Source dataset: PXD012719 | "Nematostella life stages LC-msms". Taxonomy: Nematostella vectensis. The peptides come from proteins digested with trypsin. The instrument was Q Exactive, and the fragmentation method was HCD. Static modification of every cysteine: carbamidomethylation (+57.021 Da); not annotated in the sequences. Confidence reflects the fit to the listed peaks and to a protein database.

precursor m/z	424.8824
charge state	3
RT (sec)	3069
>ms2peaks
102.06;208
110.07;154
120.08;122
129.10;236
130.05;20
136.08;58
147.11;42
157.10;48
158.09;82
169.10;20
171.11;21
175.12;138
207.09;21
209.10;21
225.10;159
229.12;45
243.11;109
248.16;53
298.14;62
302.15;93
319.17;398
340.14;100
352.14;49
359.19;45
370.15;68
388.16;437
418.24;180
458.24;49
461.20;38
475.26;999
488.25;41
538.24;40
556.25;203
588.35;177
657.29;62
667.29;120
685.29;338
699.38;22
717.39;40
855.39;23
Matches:
- HSYPAEIGVGSR - near certain, 99%
PTMs: none | Molecular formula: C55H85N17O18 | Cleavages seen: 9 of 11 | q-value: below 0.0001 | Measured neutral mass: 1271.625 Da | Order taken from the database: H1-S2, G10-S11
Ions assigned:
* 102.06 = imm. E
* 110.07 = imm. H
* 129.10 = int. GV-CO
* 136.08 = imm. Y
* 157.10 = int. GV
* 158.09 = y1-NH3
* 169.10 = int. PA
* 171.11 = int. IG
* 175.12 = y1
* 207.09 = b2-H2O
* 225.10 = b2
* 243.11 = b4(2+)
* 298.14 = int. PAE
* 302.15 = y3-NH3
* 319.17 = y3
* 370.15 = b3-H2O
* 388.16 = b3
* 418.24 = y4
* 458.24 = y5-NH3
* 461.20 = int. YPAE
* 475.26 = y5
* 538.24 = b5-H2O
* 556.25 = b5
* 588.35 = y6
* 657.29 = a6
* 667.29 = b6-H2O
* 685.29 = b6
* 699.38 = y7-H2O
* 717.39 = y7
* 855.39 = b8